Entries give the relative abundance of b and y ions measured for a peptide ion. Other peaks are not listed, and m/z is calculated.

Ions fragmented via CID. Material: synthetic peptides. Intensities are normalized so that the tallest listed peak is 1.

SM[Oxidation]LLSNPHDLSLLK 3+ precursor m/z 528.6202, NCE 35
187.144 0.009 (y3++), 235.075 0.502 (b2), 260.197 0.039 (y2), 287.202 0.003 (y5++),
348.159 0.355 (b3), 373.281 0.025 (y3), 413.245 0.078 (y7++), 448.718 0.030 (b8++),
460.313 0.029 (y4), 461.771 0.359 (y8++), 506.232 0.062 (b9++), 518.793 0.189 (y9++),
548.275 0.018 (b5), 562.309 0.679 (y10++), 562.774 0.357 (b10++), 573.397 0.047 (y5),
618.851 1.000 (y11++), 662.318 0.106 (b6), 662.832 0.106 (b12++), 688.424 0.082 (y6),
719.374 0.025 (b13++), 748.911 0.042 (y13++), 759.371 0.005 (b7), 825.483 0.025 (y7),
896.429 0.001 (b8), 922.536 0.135 (y8), 1011.456 0.001 (b9), 1036.579 0.012 (y9),
1123.611 0.033 (y10), 1124.541 0.016 (b10), 1211.573 0.001 (b11), 1236.695 0.001 (y11),
1324.657 0.003 (b12)

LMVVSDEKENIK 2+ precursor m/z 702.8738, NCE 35
245.132 0.281 (b2), 260.197 0.026 (y2), 344.200 0.324 (b3), 374.240 0.066 (y3),
380.714 0.019 (y6++), 438.227 0.018 (y7++), 443.269 0.086 (b4), 481.743 0.098 (y8++),
503.282 0.115 (y4), 516.258 0.004 (b9++), 530.301 0.019 (b5), 531.277 0.345 (y9++),
573.279 0.031 (b10++), 580.812 0.795 (y10++), 631.377 0.171 (y5), 645.328 0.074 (b6),
646.332 0.249 (y11++), 760.420 0.240 (y6), 774.370 0.059 (b7), 875.447 0.263 (y7),
902.465 0.049 (b8), 962.479 1.000 (y8), 1031.508 0.096 (b9), 1061.547 0.507 (y9),
1145.551 0.086 (b10), 1160.616 0.239 (y10), 1258.635 0.203 (b11), 1291.656 0.004 (y11)

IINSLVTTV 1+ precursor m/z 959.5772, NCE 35
320.182 0.008 (y3), 341.218 0.040 (b3), 419.250 0.001 (y4), 428.250 0.085 (b4),
532.334 0.003 (y5), 541.334 0.370 (b5), 619.366 0.024 (y6), 640.403 1.000 (b6),
733.409 0.129 (y7), 741.451 0.482 (b7), 842.498 0.973 (b8), 846.493 0.006 (y8)

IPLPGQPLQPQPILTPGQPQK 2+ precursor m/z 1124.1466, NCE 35
324.228 0.002 (b3), 372.224 0.133 (y3), 421.281 0.005 (b4), 478.302 0.006 (b5),
500.283 0.009 (y4), 557.304 0.027 (y5), 606.361 0.160 (b6), 652.372 0.007 (y12++),
654.357 0.516 (y6), 703.414 0.027 (b7), 716.401 0.010 (y13++), 755.405 0.244 (y7),
816.498 0.064 (b8), 821.470 0.114 (y15++), 868.489 0.111 (y8), 885.499 0.014 (y16++),
914.010 0.002 (y17++), 944.556 0.376 (b9), 981.573 0.010 (y9), 1041.609 0.015 (b10),
1078.625 0.267 (y10), 1169.668 0.160 (b11), 1206.684 0.014 (y11), 1266.720 0.009 (b12),
1303.737 1.000 (y12), 1379.805 0.079 (b13), 1431.795 0.057 (y13), 1492.889 0.156 (b14),
1544.880 0.016 (y14), 1593.936 0.233 (b15), 1641.932 0.448 (y15), 1690.989 0.004 (b16),
1748.010 0.009 (b17), 1769.991 0.009 (y16), 1827.012 0.012 (y17), 1876.069 0.105 (b18),
1924.065 0.025 (y18)

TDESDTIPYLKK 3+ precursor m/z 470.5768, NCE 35
147.113 0.003 (y1), 194.650 0.001 (y3++), 217.082 0.183 (b2), 275.208 0.006 (y2),
276.181 0.001 (y4++), 324.708 0.551 (y5++), 346.124 0.031 (b3), 381.250 0.015 (y6++),
388.292 0.022 (y3), 431.773 0.092 (y7++), 489.287 0.034 (y8++), 532.803 0.154 (y9++),
548.183 0.024 (b5), 551.355 0.021 (y4), 597.324 1.000 (y10++), 632.309 0.032 (b11++),
648.408 0.533 (y5), 649.231 0.338 (b6), 654.838 0.408 (y11++), 761.492 0.004 (y6),
762.315 0.040 (b7), 859.368 0.003 (b8), 862.540 0.007 (y7), 977.567 0.001 (y8),
1022.431 0.001 (b9), 1135.515 0.002 (b10)

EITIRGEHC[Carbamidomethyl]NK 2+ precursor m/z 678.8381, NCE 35
243.134 0.016 (b2), 261.156 0.050 (y2), 307.187 0.005 (b5++), 335.698 0.004 (b6++),
344.148 0.015 (y5++), 344.182 0.015 (b3), 372.658 0.003 (y6++), 400.219 0.006 (b7++),
421.186 0.122 (y3), 450.709 0.009 (y7++), 457.266 0.003 (b4), 468.749 0.023 (b8++),
507.251 0.018 (y8++), 548.764 0.184 (b9++), 557.775 0.110 (y9++), 558.245 0.218 (y4),
605.785 0.522 (b10++), 613.367 0.077 (b5), 670.388 1.000 (b6), 687.288 0.019 (y5),
744.309 0.074 (y6), 799.431 0.340 (b7), 900.410 0.056 (y7), 936.490 0.294 (b8),
1013.495 0.023 (y8), 1096.520 0.098 (b9), 1114.542 0.037 (y9), 1210.563 0.037 (b10),
1227.626 0.011 (y10)

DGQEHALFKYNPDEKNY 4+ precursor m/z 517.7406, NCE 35
173.056 0.075 (b2), 182.081 0.113 (y1), 212.613 0.006 (y3++), 277.134 0.018 (y4++),
284.112 0.048 (b5++), 296.124 0.069 (y2), 301.114 0.081 (b3), 319.630 0.019 (b6++),
376.172 0.071 (b7++), 383.174 1.000 (y6++), 397.193 0.015 (b10+++), 424.219 0.181 (y3),
435.207 0.045 (b11+++), 439.875 0.037 (y10+++), 440.196 0.037 (y7++), 449.706 0.043 (b8++),
467.558 0.099 (b12+++), 477.570 0.074 (y11+++), 501.249 0.136 (y12+++), 521.727 0.016 (y8++),
546.935 0.208 (y13+++), 548.914 0.055 (b14+++), 553.262 0.790 (y4), 567.216 0.050 (b5),
585.775 0.115 (y9++), 595.285 0.078 (b10++), 629.627 0.358 (b16+++), 638.253 0.096 (b6),
651.643 0.254 (y16+++), 652.307 0.675 (b11++), 659.309 0.334 (y10++), 668.289 0.164 (y5),
700.833 0.027 (b12++), 715.851 0.174 (y11++), 751.337 0.165 (b7), 751.370 0.165 (y12++),
758.347 0.075 (b13++), 765.341 0.235 (y6), 819.899 0.015 (y13++), 822.868 0.054 (b14++),
879.384 0.029 (y7), 884.420 0.002 (y14++), 886.916 0.117 (b15++), 898.405 0.044 (b8),
948.450 0.003 (y15++), 1026.500 0.006 (b9), 1042.448 0.005 (y8), 1170.543 0.001 (y9),
1189.564 0.001 (b10)

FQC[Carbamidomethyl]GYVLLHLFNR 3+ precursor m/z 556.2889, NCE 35
175.119 0.008 (y1), 275.161 0.001 (y4++), 276.134 0.155 (b2), 289.162 0.005 (y2),
343.690 0.035 (y5++), 400.232 0.017 (y6++), 436.165 0.108 (b3), 436.230 0.108 (y3),
456.774 0.042 (y7++), 493.186 0.014 (b4), 506.309 0.035 (y8++), 549.314 0.049 (y4),
559.776 0.002 (b9++), 587.840 0.037 (y9++), 616.318 0.321 (b10++), 616.351 0.321 (y10++),
656.250 0.011 (b5), 686.373 0.060 (y5), 696.366 1.000 (y11++), 746.874 0.005 (b12++),
755.318 0.015 (b6), 760.396 0.033 (y12++), 799.457 0.018 (y6), 868.402 0.015 (b7),
912.541 0.013 (y7), 981.486 0.008 (b8), 1011.610 0.006 (y8), 1118.545 0.001 (b9),
1174.673 0.001 (y9)

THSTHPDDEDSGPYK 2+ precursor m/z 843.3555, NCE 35
239.114 0.024 (b2), 310.176 0.008 (y2), 326.146 0.054 (b3), 407.229 0.036 (y3),
427.194 0.020 (b4), 446.183 0.003 (b8++), 464.250 0.034 (y4), 513.207 0.001 (y9++),
551.282 0.393 (y5), 561.733 0.006 (y10++), 564.253 0.204 (b5), 568.218 0.001 (b10++),
630.262 0.045 (y11++), 640.245 0.009 (b12++), 661.305 0.007 (b6), 666.309 0.050 (y6),
680.786 0.016 (y12++), 688.771 0.017 (b13++), 724.302 0.238 (y13++), 770.303 0.083 (b14++),
776.332 0.075 (b7), 792.832 0.083 (y14++), 795.352 0.158 (y7), 891.359 0.110 (b8),
910.379 0.108 (y8), 1020.402 0.034 (b9), 1025.406 0.036 (y9), 1122.459 1.000 (y10),
1135.429 0.337 (b10), 1222.461 0.025 (b11), 1259.517 0.149 (y11), 1279.482 0.041 (b12),
1360.565 0.122 (y12), 1376.535 0.005 (b13), 1447.597 0.181 (y13), 1539.598 0.016 (b14)